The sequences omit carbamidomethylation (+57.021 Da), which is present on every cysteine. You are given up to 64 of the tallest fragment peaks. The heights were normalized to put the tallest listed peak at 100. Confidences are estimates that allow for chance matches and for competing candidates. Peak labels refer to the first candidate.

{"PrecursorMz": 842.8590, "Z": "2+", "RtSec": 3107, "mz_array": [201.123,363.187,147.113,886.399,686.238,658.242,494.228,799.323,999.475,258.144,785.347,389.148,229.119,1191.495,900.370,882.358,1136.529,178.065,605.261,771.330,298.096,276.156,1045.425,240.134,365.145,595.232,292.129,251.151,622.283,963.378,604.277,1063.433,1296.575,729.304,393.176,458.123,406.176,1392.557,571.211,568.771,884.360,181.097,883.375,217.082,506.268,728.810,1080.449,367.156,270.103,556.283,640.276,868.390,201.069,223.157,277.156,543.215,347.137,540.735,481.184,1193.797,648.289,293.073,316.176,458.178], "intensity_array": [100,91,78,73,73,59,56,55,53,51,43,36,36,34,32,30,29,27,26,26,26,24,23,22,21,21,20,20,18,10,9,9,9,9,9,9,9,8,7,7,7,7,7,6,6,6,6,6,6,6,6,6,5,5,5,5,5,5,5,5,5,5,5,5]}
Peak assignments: 147.113 [y1] | 201.123 [a2] | 217.082 [internal SE] | 223.157 [internal HL-CO] | 229.119 [b2] | 251.151 [internal HL] | 258.144 [y2-H2O] | 270.103 [internal CH-CO] | 276.156 [y2] | 292.129 [internal YQ] | 298.096 [internal CH] | 347.137 [internal QMS] | 363.187 [y3] | 389.148 [b3] | 393.176 [y6^2] | 494.228 [y4] | 568.771 [y9^2] | 571.211 [internal LCCH] | 604.277 [y5-H2O] | 605.261 [y5-NH3] | 622.283 [y5] | 640.276 [y10-NH3^2] | 658.242 [a5] | 686.238 [b5] | 728.810 [y11^2] | 771.330 [a6] | 785.347 [y6] | 799.323 [b6] | 868.390 [y7-H2O] | 882.358 [b7-H2O] | 886.399 [y7] | 900.370 [b7] | 999.475 [y8] | 1045.425 [b8-H2O] | 1063.433 [b8] | 1136.529 [y9] | 1191.495 [b9] | 1296.575 [y10] | 1392.557 [b11-NH3]
Match: DLCCHLTYQMSEK - firm, 99%
Elemental formula: C69H109N19O24S3
Precursor error: -1.2 ppm
Intensity explained: 85%
Bond coverage: 11 of 12
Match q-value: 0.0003
Protein match: CN hydrolase domain-containing protein (A0A9L0RVT4)
Position in protein: 365-377
Order taken from the database: D1-L2

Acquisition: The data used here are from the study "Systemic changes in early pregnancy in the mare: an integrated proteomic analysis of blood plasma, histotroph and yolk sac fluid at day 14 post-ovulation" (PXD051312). The sample was taken from Equus caballus. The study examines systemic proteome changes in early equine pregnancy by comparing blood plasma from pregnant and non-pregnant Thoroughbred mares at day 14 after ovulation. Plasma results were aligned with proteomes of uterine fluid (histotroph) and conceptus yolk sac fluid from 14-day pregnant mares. The peptides come from proteins digested with trypsin. The spectra were recorded with HCD fragmentation.